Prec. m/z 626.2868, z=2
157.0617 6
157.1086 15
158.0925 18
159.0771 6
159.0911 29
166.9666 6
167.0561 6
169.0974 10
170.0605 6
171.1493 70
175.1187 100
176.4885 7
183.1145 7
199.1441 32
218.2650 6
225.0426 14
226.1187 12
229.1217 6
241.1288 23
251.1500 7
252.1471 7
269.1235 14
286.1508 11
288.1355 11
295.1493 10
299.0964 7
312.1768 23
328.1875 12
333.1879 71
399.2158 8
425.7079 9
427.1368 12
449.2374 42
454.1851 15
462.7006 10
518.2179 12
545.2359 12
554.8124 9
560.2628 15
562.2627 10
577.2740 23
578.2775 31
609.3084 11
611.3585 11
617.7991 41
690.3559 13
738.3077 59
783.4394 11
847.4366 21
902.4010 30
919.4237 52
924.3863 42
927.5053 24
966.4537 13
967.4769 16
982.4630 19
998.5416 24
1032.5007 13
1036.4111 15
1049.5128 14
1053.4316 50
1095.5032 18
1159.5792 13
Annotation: 175.12 y1; 312.18 y2; 449.24 y3; 578.28 y4; 738.31 y5; 924.39 y6; 462.70 y6 2+; 1053.43 y7; 199.14 b2; 328.19 b3; 157.11 y1-H2O; 158.09 y1-NH3; 295.15 y2-NH3; 560.26 y4-H2O; 454.19 y6-NH3 2+; 1036.41 y7-NH3; 518.22 y7-H2O 2+; 171.15 a2; 427.14 C(cam)EH internal; 159.09 W immonium
Proposed peptide: VVEWC(cam)EHHR
Confidence in the match: 0.99
PTMs: carbamidomethylation on C5
Formula: C54H78N18O15S
Error: -1.9 ppm
Share of listed intensity explained: 48%
Bond coverage: 7 of 8
Protein: E3 ubiquitin ligase complex SCF subunit (MMYC01_207076, A0A175VVS4)
Organism: Madurella mycetomatis
Precursor neutral mass: 1250.559 Da
Residues the ladder does not order: none

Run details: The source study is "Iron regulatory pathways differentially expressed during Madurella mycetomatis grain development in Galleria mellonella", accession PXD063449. The origin of the sample is Madurella mycetomatis. Conditions of this sample: strain: MM55; material: mycelia; treatment: iron limitation; time: 7 days; medium: iron-deplete yeast nitrogen base with glucose and glutamine, pH 6.5; extract: SDS lysate, FASP tryptic digest. Digestion was done with trypsin. Fragment spectra were generated by HCD and measured on Q Exactive.